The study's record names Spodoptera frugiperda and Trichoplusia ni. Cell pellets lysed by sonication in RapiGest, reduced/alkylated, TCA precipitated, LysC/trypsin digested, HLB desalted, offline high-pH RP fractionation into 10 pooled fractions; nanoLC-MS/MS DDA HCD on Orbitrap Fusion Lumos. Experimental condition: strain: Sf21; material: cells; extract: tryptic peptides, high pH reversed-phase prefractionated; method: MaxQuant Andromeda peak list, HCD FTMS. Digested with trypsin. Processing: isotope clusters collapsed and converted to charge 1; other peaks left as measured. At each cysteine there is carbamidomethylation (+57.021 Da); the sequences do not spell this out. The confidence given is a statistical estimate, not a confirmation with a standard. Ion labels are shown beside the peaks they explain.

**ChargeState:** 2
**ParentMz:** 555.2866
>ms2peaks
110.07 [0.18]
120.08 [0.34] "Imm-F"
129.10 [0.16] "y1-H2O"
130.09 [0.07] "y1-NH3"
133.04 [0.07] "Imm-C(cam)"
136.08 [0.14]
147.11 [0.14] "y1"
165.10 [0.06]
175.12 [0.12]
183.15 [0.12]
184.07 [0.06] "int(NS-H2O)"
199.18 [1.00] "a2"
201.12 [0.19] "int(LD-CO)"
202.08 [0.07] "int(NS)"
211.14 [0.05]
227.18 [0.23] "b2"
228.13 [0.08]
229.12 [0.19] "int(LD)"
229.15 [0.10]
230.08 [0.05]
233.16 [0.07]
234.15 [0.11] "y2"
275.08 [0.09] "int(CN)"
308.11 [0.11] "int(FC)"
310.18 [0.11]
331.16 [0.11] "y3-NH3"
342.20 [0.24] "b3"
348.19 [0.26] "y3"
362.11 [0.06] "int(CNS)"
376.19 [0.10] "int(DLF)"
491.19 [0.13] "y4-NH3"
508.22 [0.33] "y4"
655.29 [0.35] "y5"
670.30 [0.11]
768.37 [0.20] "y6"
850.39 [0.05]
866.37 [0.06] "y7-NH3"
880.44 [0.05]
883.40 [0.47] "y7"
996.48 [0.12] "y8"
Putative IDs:
1) LLDLFCNSK (confidence 99%)
Modified residues: only the fixed ones | Formula: C49H80N12O15S | Mass error: -0.0 ppm | Matched intensity: 80% | Bond coverage: 8 of 8 | Measured neutral mass: 1108.559 Da | Cleavage: one end was not made by the enzyme